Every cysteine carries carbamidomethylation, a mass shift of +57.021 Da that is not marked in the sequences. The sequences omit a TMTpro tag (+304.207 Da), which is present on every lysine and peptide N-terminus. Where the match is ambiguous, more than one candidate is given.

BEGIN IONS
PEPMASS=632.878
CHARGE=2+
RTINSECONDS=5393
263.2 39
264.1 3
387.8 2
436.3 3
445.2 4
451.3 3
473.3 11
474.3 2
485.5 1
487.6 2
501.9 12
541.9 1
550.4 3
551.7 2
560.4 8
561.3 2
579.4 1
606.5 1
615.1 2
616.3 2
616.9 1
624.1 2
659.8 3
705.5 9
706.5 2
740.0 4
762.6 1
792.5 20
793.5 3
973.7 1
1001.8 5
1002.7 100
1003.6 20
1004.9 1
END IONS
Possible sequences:
#1 SITVSPIPF (99%)
Molecular formula: C54[13C]7H98N10[15N]2O16; Calculated monoisotopic mass: 1263.7399 Da; Taxon: Homo sapiens; Measured neutral mass: 1263.741 Da; Termini: one end was not made by the enzyme; Residues whose order the peaks leave open: S1-V4, P6-I7, P8-F9
Marked peaks: 263.2: y2; 473.3: y4; 474.3: y4 isotope; 560.4: y5; 561.3: y5 isotope; 705.5: b4; 706.5: b4 isotope; 792.5: b5; 793.5: b5 isotope; 1002.7: b7; 1003.6: b7 isotope

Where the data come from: Species of origin: Homo sapiens. The sample: material: retina (macular punch inferior to fovea); mixed in multiplex: post-mortem interval 12 h and 18 h, 7 donors; fraction: high pH fraction 28% acetonitrile. The protein sample was treated with trypsin for digestion. Tandem mass spectra were obtained on Orbitrap Eclipse by means of CID fragmentation. Fragment m/z values are accurate only to about 0.5.